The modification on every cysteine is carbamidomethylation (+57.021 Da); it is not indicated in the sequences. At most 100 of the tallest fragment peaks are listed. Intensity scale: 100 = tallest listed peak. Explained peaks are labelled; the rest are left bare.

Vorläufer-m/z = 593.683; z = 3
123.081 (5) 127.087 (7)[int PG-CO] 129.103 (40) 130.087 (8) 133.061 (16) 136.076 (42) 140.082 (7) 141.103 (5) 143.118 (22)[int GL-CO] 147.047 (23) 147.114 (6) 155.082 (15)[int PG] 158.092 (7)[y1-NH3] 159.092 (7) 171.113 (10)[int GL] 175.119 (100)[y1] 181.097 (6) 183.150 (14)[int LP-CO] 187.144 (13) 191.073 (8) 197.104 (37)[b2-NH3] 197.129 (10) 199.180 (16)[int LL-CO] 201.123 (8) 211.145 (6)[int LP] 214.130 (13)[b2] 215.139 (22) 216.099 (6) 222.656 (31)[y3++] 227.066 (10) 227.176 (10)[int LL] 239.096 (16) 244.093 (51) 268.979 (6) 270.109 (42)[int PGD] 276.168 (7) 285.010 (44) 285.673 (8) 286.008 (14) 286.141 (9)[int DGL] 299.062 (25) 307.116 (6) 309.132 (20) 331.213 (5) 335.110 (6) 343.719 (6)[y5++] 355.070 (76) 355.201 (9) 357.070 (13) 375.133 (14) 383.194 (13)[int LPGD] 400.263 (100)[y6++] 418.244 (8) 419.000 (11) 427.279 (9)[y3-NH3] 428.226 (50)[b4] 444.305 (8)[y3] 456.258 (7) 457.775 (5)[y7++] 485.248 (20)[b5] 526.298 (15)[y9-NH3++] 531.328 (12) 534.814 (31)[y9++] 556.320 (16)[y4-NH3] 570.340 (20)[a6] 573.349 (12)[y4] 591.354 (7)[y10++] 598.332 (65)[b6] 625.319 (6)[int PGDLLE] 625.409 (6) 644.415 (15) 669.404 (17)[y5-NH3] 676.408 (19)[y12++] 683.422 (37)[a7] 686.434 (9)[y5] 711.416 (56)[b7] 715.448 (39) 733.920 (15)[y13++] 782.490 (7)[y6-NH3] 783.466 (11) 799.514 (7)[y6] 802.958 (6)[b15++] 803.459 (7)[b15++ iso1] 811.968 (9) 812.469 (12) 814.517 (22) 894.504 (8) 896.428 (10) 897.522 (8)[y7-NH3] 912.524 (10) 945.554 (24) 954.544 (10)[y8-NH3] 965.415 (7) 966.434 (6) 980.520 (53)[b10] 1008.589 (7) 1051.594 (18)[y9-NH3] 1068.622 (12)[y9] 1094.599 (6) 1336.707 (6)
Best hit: GRVDGLLPGDLLELRR (confidence 0.99)
Elemental formula: C77H135N25O23
Calculated mass: 1778.0163 Da
Protein match: OmpA-like domain-containing protein (NITMOv2_0169, A0A0K2G6X2)
Position in protein: 195-210
Taxon: Nitrospira moscoviensis
Residues whose order the peaks leave open: G1-R2, P8-G9, L14-R15

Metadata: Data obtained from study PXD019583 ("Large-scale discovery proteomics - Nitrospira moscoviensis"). The specimen is from Nitrospira moscoviensis. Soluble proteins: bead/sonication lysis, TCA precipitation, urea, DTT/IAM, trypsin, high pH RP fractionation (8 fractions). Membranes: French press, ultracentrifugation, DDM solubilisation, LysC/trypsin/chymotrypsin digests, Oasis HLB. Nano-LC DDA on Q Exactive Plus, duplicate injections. Sample conditions: strain: M-1; genome: NZ_CP011801.1; material: cells; medium: NOB mineral salts medium with nitrite; setting: membrane bioreactor, steady state; extract: membrane protein fraction (DDM solubilised). Digestion: trypsin.